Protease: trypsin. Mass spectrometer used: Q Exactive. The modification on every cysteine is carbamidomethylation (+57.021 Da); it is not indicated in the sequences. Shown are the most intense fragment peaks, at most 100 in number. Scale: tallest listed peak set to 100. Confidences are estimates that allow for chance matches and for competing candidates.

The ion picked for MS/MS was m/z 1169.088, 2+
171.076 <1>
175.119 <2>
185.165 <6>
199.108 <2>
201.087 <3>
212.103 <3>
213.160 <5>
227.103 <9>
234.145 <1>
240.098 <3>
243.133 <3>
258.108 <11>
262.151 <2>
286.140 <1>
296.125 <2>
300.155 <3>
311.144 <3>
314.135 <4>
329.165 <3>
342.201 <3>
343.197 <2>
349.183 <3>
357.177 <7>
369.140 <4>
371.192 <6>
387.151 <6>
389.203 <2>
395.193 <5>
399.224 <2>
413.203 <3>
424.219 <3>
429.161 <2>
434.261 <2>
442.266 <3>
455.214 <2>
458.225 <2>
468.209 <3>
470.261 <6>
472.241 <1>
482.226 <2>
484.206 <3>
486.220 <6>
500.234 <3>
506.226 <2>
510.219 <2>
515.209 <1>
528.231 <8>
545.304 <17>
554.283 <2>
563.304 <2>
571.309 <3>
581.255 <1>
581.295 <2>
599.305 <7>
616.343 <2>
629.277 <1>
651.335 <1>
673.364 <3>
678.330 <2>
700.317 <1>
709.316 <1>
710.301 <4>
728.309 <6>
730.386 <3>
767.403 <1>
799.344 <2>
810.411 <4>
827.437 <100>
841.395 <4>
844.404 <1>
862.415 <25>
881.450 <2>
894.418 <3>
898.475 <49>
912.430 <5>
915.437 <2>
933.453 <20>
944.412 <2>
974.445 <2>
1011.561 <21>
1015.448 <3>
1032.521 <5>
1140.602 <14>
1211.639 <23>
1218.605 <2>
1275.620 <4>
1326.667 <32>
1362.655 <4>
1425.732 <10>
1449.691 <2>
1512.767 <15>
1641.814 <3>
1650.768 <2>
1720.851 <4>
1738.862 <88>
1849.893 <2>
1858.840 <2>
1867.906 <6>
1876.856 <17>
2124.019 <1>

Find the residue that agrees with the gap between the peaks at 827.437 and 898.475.
Difference 71.038, in line with alanine (A) (residue mass 71.037).

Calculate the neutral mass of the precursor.
That works out to 2336.161 Da: (m/z − 1.00728) × 2.

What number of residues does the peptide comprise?
Residues: 24.

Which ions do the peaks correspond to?
175.119 → y(1) +R
262.151 → y(2) +S
349.183 → y(3) +S
545.304 → y(5) +PV
616.343 → y(6) +A
673.364 → y(7) +G
730.386 → y(8) +G
827.437 → y(9) +P
898.475 → y(10) +A
1011.561 → y(11) +I
1140.602 → y(12) +E
1211.639 → y(13) +A
1326.667 → y(14) +D
1425.732 → y(15) +V
1512.767 → y(16) +S
1641.814 → y(17) +E
1738.862 → y(18) +P
1867.906 → y(19) +E
213.160 → b(2) +VI
342.201 → b(3) +E
399.224 → b(4) +G
470.261 → b(5) +A
599.305 → b(6) +E
912.430 → b(9) +PES
810.411 → y(9)-NH3
881.450 → y(10)-NH3
1720.851 → y(18)-H2O
1849.893 → y(19)-H2O
581.295 → b(6)-H2O
894.418 → b(9)-H2O
185.165 → a(2)
442.266 → a(5)
571.309 → a(6)
199.108 → internal EP-CO
201.087 → internal AE
212.103 → internal PGG
227.103 → internal EP
240.098 → internal EGA-H2O
243.133 → internal IE
258.108 → internal EGA
286.140 → internal VDA
296.125 → internal PES-H2O
300.155 → internal IEG
314.135 → internal PES
371.192 → internal IEGA
387.151 → internal EGAE
413.203 → internal PESV
528.231 → internal PESVD

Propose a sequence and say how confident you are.
VIEGAEPESVDAEIAPGGAPVSSR (almost certain, 99%)

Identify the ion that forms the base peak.
At m/z 827.437: y(9), corresponding to the last 9 residues (PGGAPVSSR), charge 1+.

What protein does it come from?
K Homology domain-containing protein (LOC112291554, A0A7I4AT03, Physcomitrium patens), residues 208 to 231.